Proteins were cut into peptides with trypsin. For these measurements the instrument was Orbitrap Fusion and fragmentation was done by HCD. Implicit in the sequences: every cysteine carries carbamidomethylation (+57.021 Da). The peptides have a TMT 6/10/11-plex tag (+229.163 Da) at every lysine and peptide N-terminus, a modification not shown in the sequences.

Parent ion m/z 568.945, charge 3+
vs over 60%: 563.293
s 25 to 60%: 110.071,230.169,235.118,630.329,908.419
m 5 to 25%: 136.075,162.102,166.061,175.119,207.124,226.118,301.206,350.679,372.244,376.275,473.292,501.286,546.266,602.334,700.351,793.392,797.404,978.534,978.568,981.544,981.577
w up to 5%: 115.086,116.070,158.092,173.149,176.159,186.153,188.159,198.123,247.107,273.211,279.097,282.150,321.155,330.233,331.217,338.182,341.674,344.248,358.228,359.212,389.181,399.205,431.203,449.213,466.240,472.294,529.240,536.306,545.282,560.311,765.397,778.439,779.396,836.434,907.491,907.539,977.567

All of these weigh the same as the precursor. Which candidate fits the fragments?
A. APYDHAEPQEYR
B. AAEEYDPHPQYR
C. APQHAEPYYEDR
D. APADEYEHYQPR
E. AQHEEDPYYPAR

B.

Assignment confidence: near certain, 99%
Peak annotations: 563.29 = y4, 110.07 = immonium H, 235.12 = PH internal, 908.42 = b6, 230.17 = cleaved tag, 630.33 = b4, 136.08 = immonium Y, 207.12 = PH-CO internal, 501.29 = b3, 226.12 = PQ internal, 797.40 = y6, 546.27 = y4-NH3, 175.12 = y1, 372.24 = b2, 301.21 = b1, 350.68 = y5++, 700.35 = y5, 602.33 = a4, 793.39 = b5, 473.29 = a3, 273.21 = a1, 466.24 = y3, 158.09 = y1-NH3, 389.18 = PQY internal, 321.16 = y2-NH3, 765.40 = a5, 282.15 = y4++, 338.18 = y2, 344.25 = a2, 529.24 = y8-H2O++, 198.12 = PQ-CO internal, 399.21 = y6++, 279.10 = YD internal, 545.28 = y4-H2O, 449.21 = y3-NH3